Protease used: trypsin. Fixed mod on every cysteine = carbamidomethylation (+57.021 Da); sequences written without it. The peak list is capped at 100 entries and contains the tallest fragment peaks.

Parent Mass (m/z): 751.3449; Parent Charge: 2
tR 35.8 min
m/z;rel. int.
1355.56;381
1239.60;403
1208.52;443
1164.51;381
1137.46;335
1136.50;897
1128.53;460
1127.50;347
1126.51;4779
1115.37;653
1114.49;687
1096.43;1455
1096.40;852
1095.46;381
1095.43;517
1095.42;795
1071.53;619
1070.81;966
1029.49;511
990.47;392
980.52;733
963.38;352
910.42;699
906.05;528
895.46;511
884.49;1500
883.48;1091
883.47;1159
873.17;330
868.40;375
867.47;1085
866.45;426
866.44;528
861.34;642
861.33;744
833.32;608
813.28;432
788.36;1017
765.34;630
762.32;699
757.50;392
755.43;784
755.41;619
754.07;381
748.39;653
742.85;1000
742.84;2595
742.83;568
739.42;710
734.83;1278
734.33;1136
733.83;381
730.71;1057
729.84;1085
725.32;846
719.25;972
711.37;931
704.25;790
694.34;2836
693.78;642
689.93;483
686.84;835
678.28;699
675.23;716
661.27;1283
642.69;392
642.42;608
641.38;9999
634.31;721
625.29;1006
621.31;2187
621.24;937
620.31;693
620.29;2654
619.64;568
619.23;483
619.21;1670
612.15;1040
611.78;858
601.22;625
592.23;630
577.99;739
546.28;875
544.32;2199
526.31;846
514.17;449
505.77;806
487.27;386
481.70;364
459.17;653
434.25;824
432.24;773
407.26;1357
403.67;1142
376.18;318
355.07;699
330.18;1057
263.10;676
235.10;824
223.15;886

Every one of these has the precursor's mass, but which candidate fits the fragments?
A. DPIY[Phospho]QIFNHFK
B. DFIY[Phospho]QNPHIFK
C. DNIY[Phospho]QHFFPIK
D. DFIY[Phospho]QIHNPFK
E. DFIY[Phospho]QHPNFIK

B fits best. In terms of matched b and y ions, the counts are 2 for A, 14 for B, 1 for C, 9 for D and 10 for E.

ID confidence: firm, 99%
Peaks accounted for: 641.38 -> y5, 1126.51 -> y8, 620.29 -> y9²⁺, 742.84 -> precursor-NH3²⁺, 544.32 -> y4, 619.21 -> b4, 407.26 -> y3, 883.47 -> y7, 611.78 -> y9-NH3²⁺, 526.31 -> y4-H2O, 235.10 -> a2, 861.33 -> b6, 263.10 -> b2, 601.22 -> b4-H2O, 755.41 -> y6, 833.32 -> a6, 1095.43 -> b8, 1208.52 -> b9, 866.45 -> y7-NH3, 1239.60 -> y9, 1355.56 -> b10